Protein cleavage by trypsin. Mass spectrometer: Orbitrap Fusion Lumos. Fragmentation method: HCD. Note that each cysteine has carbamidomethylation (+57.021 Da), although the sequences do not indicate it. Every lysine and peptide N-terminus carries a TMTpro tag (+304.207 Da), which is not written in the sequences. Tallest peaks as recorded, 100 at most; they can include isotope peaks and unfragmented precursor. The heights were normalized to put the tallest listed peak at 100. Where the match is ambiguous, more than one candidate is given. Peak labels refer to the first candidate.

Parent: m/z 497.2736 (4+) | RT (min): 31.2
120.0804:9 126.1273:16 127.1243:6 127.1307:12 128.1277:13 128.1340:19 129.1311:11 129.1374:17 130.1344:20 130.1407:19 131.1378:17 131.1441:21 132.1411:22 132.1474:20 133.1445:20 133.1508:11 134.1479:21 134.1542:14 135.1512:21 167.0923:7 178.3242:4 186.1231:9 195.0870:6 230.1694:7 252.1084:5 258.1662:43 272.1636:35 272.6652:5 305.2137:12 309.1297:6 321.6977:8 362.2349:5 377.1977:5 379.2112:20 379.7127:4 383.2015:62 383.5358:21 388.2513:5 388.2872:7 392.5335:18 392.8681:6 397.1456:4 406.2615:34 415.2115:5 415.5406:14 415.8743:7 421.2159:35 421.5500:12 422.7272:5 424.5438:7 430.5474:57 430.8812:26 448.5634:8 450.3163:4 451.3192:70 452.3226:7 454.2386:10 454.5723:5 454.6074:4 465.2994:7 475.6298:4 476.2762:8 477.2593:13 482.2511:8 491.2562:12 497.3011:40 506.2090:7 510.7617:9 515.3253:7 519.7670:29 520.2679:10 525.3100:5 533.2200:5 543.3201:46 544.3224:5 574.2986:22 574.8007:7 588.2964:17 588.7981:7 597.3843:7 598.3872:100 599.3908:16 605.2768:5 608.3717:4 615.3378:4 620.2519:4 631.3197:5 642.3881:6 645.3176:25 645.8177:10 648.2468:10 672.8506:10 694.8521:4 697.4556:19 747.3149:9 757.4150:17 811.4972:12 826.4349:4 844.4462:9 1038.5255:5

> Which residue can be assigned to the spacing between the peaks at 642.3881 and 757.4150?
The difference is 115.0269, which corresponds to aspartate (D), residue mass 115.0269.

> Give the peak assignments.
m/z 120.0804: imm F
m/z 126.1273: tag reporter
m/z 127.1243: tag reporter
m/z 127.1307: tag reporter
m/z 128.1277: tag reporter
m/z 128.1340: tag reporter
m/z 129.1311: tag reporter
m/z 129.1374: tag reporter
m/z 130.1344: tag reporter
m/z 130.1407: tag reporter
m/z 131.1378: tag reporter
m/z 131.1441: tag reporter
m/z 132.1411: tag reporter
m/z 132.1474: tag reporter
m/z 133.1445: tag reporter
m/z 133.1508: tag reporter
m/z 134.1479: tag reporter
m/z 134.1542: tag reporter
m/z 135.1512: tag reporter
m/z 167.0923: internal HG-28
m/z 195.0870: internal HG
m/z 252.1084: internal HN
m/z 272.1636: b(2)^2
m/z 272.6652: b(2)^2 13C
m/z 305.2137: whole tag
m/z 309.1297: internal GHN
m/z 321.6977: b(3)^2
m/z 379.2112: b(4)^2
m/z 379.7127: b(4)^2 13C
m/z 392.5335: b(8)^3
m/z 392.8681: b(8)^3 13C
m/z 397.1456: internal DSHG
m/z 406.2615: b(1)
m/z 422.7272: b(5)^2
m/z 430.5474: b(9)^3
m/z 430.8812: b(9)^3 13C
m/z 451.3192: y(1)
m/z 452.3226: y(1) 13C
m/z 482.2511: b(6)-18^2
m/z 491.2562: b(6)^2
m/z 510.7617: b(7)-18^2
m/z 515.3253: a(2)
m/z 519.7670: b(7)^2
m/z 520.2679: b(7)^2 13C
m/z 525.3100: b(2)-18
m/z 543.3201: b(2)
m/z 544.3224: b(2) 13C
m/z 588.2964: b(8)^2
m/z 588.7981: b(8)^2 13C
m/z 598.3872: y(2)
m/z 599.3908: y(2) 13C
m/z 615.3378: y(8)^2
m/z 642.3881: b(3)
m/z 645.3176: b(9)^2
m/z 645.8177: b(9)^2 13C
m/z 672.8506: y(9)^2
m/z 694.8521: b(10)^2
m/z 697.4556: y(3)
m/z 757.4150: b(4)
m/z 811.4972: y(4)
m/z 826.4349: b(5)-18
m/z 844.4462: b(5)
m/z 1038.5255: b(7)

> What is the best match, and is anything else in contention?
THVDSHGHNVFK
Confidence: 0.99

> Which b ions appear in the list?
b1, b2, b3, b4, b5, b6, b7, b8, b9 and b10.

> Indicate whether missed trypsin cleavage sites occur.
Missed sites: 0.